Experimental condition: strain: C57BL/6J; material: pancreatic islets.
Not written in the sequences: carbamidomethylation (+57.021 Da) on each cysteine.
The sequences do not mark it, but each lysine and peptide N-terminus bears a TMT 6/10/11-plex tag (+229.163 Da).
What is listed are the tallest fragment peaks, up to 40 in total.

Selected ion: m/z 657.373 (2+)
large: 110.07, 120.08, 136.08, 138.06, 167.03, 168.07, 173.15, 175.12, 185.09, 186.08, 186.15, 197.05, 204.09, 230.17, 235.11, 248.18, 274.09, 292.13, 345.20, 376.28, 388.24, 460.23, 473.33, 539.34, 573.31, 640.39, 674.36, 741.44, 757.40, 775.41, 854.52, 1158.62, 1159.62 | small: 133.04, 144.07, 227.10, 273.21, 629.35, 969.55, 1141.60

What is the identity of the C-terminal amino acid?
That is lysine (K).

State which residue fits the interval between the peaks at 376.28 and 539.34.
Taking the difference yields 163.06, in agreement with tyrosine (Y), residue mass 163.06.

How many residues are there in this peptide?
It has 7 residues.

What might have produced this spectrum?
#1 N[Deamidated]N[Deamidated]ITTYK: 85%
#2 N[Deamidated]N[Deamidated]LTTYK: 15%
These differ only by I and L, which have the same mass.

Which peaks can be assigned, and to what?
230.17: intact tag | 460.23: b2 | 376.28: y1 | 136.08: immonium Y | 345.20: b1 | 539.34: y2 | 573.31: b3 | 640.39: y3 | 674.36: b4 | 741.44: y4 | 854.52: y5 | 775.41: b5 | 757.40: b5-H2O | 969.55: y6

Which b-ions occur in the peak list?
b1, b2, b3, b4 and b5.

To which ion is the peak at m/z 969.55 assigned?
Assignment for m/z 969.55: y6, i.e. the last 6 residues (NITTYK), charge 1+.

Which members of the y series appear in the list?
y1, y2, y3, y4, y5 and y6.